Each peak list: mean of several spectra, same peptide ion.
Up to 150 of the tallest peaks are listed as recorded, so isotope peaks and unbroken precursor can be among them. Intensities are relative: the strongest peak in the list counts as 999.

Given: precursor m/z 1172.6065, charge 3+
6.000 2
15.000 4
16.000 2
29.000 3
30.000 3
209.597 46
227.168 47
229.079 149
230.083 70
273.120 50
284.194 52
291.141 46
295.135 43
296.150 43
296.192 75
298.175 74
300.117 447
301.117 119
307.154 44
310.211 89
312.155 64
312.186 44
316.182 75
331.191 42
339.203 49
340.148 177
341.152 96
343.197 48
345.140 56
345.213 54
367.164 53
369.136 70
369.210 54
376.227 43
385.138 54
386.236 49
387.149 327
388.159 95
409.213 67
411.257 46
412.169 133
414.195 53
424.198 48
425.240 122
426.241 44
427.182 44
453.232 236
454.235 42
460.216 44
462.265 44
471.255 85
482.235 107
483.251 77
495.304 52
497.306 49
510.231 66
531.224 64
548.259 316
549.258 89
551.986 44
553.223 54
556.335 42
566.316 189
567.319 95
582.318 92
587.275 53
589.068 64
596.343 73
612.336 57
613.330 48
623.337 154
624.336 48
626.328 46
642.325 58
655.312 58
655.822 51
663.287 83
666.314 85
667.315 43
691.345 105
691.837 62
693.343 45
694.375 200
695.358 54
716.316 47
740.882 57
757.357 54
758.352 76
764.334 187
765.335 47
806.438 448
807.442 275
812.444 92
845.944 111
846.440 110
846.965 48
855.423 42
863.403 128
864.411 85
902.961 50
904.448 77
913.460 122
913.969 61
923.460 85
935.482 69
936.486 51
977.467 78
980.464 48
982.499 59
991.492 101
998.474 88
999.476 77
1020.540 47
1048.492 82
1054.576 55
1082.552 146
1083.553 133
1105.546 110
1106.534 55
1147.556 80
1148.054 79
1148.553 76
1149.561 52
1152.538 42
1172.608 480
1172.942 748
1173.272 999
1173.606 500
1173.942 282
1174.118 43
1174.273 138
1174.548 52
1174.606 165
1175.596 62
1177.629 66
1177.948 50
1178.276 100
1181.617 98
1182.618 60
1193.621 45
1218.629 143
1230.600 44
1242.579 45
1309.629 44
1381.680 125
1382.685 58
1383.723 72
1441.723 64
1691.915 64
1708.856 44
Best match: [Acetyl]-GEASPSIAKDVTELIGNTPLVYLNKVTDGC[Carbamidomethyl]VGR
Probability correct: 90%
Formula: C152H251N41O52S; Cleavages seen: 14 of 32; Source protein: Cysteine synthase (P80608); Protein positions: 2-34; Taxon: Zea mays
Ion assignments:
548.259 y5
663.287 y6
764.334 y7
863.403 y8
991.492 y9
1105.546 y10
1218.629 y11
1381.680 y12
691.345 y12²⁺
740.882 y13²⁺
845.944 y15²⁺
229.079 b2
300.117 b3
387.149 b4
998.474 b10
913.460 b18²⁺
531.224 y5-NH3
369.136 b4-H2O
553.223 b6-H2O
666.314 b7-H2O
980.464 b10-H2O
1309.629 b13-H2O
655.312 b13-H2O²⁺
904.448 b18-H2O²⁺
1172.608 prec³⁺
273.120 int. GNT
284.194 int. LIG
298.175 int. PSI
310.211 int. PLV
312.186 int. TPL
343.197 int. KDV
369.210 int. PSIA
376.227 int. LVY
411.257 int. TPLV
497.306 int. PSIAK
612.336 int. PSIAKD
301.117 b3+i
549.258 y5+i
655.822 b13-H2O²⁺+i
667.315 b7-H2O+i
691.837 y12²⁺+i
765.335 y7+i
846.440 y15²⁺+i
864.411 y8+i
913.969 b18²⁺+i
999.476 b10+i
1106.534 y10+i
1172.942 prec³⁺+i
1173.272 prec³⁺+2i
1173.606 prec³⁺+3i
1382.685 y12+i

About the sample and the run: The origin of the sample is Zea mays. Fragmentation technique: CID.